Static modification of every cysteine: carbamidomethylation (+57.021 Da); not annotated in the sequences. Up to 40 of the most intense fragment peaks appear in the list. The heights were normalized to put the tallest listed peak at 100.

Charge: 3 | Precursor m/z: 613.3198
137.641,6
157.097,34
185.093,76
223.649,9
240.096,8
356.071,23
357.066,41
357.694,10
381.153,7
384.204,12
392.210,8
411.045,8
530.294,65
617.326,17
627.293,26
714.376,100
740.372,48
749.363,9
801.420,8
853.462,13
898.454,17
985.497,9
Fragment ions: SP-CO internal 157.097, SP internal 185.093, y7 2+ 357.694, HQD internal 381.153, b3 384.204, y8-H2O 2+ 392.210, y5 530.294, y6 617.326, b5 627.293, y7 714.376, b6 740.372, y8 801.420, b7 853.462, y9 898.454, y10 985.497
Candidates, best first:
* FVHQDILSPSPSPSQAK - near certain
Mods: none | Elemental formula: C82H128N22O26 | Calculated mass: 1836.9370 Da | Mass error: +0.3 ppm | Protein match: Putative methyltransferase (NVIE_026460, A0A060HP86) | Organism: Nitrososphaera viennensis

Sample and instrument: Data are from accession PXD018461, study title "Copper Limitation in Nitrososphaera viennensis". Derived from Nitrososphaera viennensis EN76. Conditions of this sample: strain: EN76; material: cells; treatment: copper limitation (TETA chelator); time: 13 days; extract: TRIzol protein extract. Proteolysis: trypsin. The instrument in this experiment was Q Exactive Plus. These are deconvoluted peaks, so an ion of higher charge, the precursor included, can appear at its 1+ m/z.